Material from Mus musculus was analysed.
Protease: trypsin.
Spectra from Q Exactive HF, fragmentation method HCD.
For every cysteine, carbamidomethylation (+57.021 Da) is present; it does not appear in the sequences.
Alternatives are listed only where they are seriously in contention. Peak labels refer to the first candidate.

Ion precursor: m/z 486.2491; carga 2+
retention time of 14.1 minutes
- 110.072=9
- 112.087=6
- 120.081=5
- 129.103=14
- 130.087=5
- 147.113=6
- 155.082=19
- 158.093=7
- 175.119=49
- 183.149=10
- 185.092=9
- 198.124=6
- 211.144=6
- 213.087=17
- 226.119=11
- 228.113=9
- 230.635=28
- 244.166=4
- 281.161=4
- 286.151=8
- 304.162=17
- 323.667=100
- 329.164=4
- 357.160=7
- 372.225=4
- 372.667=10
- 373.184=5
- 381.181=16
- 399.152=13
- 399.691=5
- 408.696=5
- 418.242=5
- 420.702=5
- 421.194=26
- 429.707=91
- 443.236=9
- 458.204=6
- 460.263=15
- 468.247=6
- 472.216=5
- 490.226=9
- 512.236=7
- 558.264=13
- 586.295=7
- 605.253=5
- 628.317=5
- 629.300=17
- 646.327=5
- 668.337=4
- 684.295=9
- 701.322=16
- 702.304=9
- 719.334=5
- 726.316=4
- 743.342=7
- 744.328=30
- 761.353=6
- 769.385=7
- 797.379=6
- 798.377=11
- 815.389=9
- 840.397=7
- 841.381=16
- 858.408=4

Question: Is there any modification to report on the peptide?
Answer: Modifications to report: none.

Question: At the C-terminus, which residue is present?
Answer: It is arginine (R).

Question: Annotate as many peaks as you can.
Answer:
| m/z | ion |
|---|---|
| 323.67 | y(5)++ |
| 429.71 | y(7)++ |
| 175.12 | y(1) |
| 744.33 | y(6)-NH3 |
| 421.19 | y(7)-NH3++ |
| 629.30 | y(5)-NH3 |
| 304.16 | y(2) |
| 213.09 | internal-PD |
| 841.38 | y(7)-NH3 |
| 381.18 | y(6)++ |
| 460.26 | y(3) |
| 399.15 | internal-PDAD |
| 558.26 | y(4)-NH3 |
| 372.67 | y(6)-NH3++ |
| 183.15 | a(2) |
| 684.30 | internal-PDADRE |
| 185.09 | internal-PD-CO |
| 443.24 | y(3)-NH3 |
| 286.15 | y(2)-H2O |
| 512.24 | b(5) |
| 158.09 | y(1)-NH3 |
| 840.40 | y(7)-H2O |
| 769.39 | a(7) |
| 743.34 | y(6)-H2O |
| 112.09 | imm. R-NH3 |
| 797.38 | b(7) |
| 761.35 | y(6) |
| 211.14 | b(2) |
| 420.70 | y(7)-H2O++ |
| 646.33 | y(5) |
| 628.32 | y(5)-H2O |
| 472.22 | internal-ADRE |
| 858.41 | y(7) |
| 668.34 | b(6) |

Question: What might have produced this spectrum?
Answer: LPDADRER
Probability: 99%
Other contenders: none in contention